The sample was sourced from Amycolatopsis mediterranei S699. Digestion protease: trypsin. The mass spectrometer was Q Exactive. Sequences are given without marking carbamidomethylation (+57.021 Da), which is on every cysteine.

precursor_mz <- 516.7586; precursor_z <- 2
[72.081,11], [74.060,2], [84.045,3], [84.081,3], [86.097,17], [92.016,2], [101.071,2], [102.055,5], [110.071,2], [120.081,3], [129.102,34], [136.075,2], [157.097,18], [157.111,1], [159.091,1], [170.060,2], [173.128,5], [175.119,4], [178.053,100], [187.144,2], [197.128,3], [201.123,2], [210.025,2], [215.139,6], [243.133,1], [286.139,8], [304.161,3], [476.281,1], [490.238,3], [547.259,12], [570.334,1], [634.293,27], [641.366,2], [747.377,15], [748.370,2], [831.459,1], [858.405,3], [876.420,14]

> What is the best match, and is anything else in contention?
{"GVELSGWRE": "very strong"}

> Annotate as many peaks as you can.
72.081 (immonium V); 84.045 (immonium E-H2O); 86.097 (immonium L/I); 102.055 (immonium E); 129.102 (a2); 157.097 (b2); 159.091 (immonium W); 173.128 (internal-LS-CO); 201.123 (internal-LS); 215.139 (internal-EL-CO); 243.133 (internal-EL); 286.139 (b3); 304.161 (y2); 490.238 (y3); 547.259 (y4); 634.293 (y5); 747.377 (y6); 858.405 (y7-H2O); 876.420 (y7)

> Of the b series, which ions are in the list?
b2 and b3.

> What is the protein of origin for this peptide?
Aspartate ammonia-lyase (RAM_12240, A0A9R0NUM2), residues 508 to 516.

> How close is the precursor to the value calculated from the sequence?
The error is -0.9 ppm, given a calculated m/z of 516.7591.